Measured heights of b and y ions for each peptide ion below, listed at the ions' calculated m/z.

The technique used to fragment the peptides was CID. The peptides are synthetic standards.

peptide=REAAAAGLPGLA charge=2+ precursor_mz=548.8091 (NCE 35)
357.19	65	b3
370.71	2	b8^2
419.23	2	b9^2
428.23	1	b4
447.74	14	b10^2
470.30	2	y5
499.26	3	b5
504.29	87	b11^2
527.32	4	y6
570.30	6	b6
598.36	3	y7
627.32	3	b7
669.39	5	y8
740.40	100	b8
894.48	7	b10

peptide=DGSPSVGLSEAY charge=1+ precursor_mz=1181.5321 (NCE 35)
469.19	1	y4
543.24	7	b6
582.28	4	y5
600.26	3	b7
639.30	16	y6
713.35	24	b8
738.37	13	y7
800.38	12	b9
825.40	2	y8
922.45	100	y9
929.42	30	b10
1000.46	92	b11
1009.48	15	y10
1066.51	10	y11

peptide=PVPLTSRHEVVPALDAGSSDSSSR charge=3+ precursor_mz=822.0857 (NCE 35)
262.15	2	y2
391.67	2	y8^2
407.27	2	b4
427.19	2	y9^2
436.22	6	y4
444.76	3	b8^2
484.70	2	y10^2
508.31	2	b5
509.28	10	b9^2
551.24	4	y5
558.81	42	b10^2
576.76	12	y12^2
595.34	3	b6
608.35	71	b11^2
625.29	59	y13^2
638.27	7	y6
656.87	5	b12^2
674.82	7	y14^2
692.39	24	b13^2
725.31	19	y7
748.93	18	b14^2
751.45	21	b7
782.33	35	y8
788.88	8	y16^2
806.45	38	b15^2
841.96	29	b16^2
853.36	25	y9
857.41	2	y17^2
870.48	21	b17^2
888.51	3	b8
913.99	9	b18^2
935.46	3	y18^2
957.51	6	b19^2
968.39	26	y10
978.97	4	y19^2
1015.02	12	b20^2
1017.55	13	b9
1029.50	9	y20^2
1058.54	5	b21^2
1081.48	12	y11
1086.04	5	y21^2
1102.05	6	b22^2
1116.62	5	b10
1134.56	100	y22^2
1145.57	6	b23^2
1152.51	6	y12
1184.10	4	y23^2
1215.68	29	b11
1249.57	59	y13
1348.63	5	y14
1496.86	1	b14

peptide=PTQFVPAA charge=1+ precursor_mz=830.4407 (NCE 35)
327.17	10	b3
357.21	1	y4
474.23	18	b4
573.30	100	b5
670.36	3	b6
741.39	7	b7

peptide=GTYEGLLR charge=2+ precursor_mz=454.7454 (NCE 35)
159.08	14	b2
175.12	18	y1
288.20	30	y2
294.18	5	y5^2
322.14	7	b3
375.71	100	y6^2
401.29	14	y3
426.23	9	y7^2
458.31	43	y4
508.20	5	b5
587.35	52	y5
621.29	11	b6
734.37	14	b7
750.41	61	y6

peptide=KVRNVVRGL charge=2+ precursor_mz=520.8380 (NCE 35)
189.12	4	y2
228.17	4	b2
345.22	4	y3
348.73	7	b6^2
384.27	14	b3
407.26	21	y7^2
426.78	93	b7^2
444.29	7	y4
455.29	100	b8^2
456.79	18	y8^2
498.31	43	b4
543.36	14	y5
597.38	7	b5
657.40	32	y6
696.45	18	b6
909.57	4	b8
912.57	4	y8

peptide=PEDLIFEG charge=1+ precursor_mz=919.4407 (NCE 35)
342.13	51	b3
352.15	2	y3
455.21	43	b4
568.30	81	b5
578.32	2	y5
693.35	2	y6
715.37	72	b6
844.41	100	b7

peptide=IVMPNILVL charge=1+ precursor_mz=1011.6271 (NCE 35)
457.34	1	y4
555.30	5	b5
668.43	63	y6
781.46	40	b7
799.47	22	y7
880.53	100	b8
898.54	21	y8

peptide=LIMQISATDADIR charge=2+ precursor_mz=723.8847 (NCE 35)
227.18	6	b2
288.20	18	y2
358.22	3	b3
403.23	5	y3
474.27	7	y4
486.27	16	b4
545.28	2	y10^2
589.29	17	y5
599.36	33	b5
610.80	39	y11^2
667.34	2	y12^2
686.39	12	b6
690.34	27	y6
757.43	9	b7
761.38	27	y7
848.41	100	y8
858.48	13	b8
961.49	35	y9
973.50	3	b9
1044.54	5	b10
1089.55	13	y10
1159.57	13	b11
1220.59	16	y11
1272.65	5	b12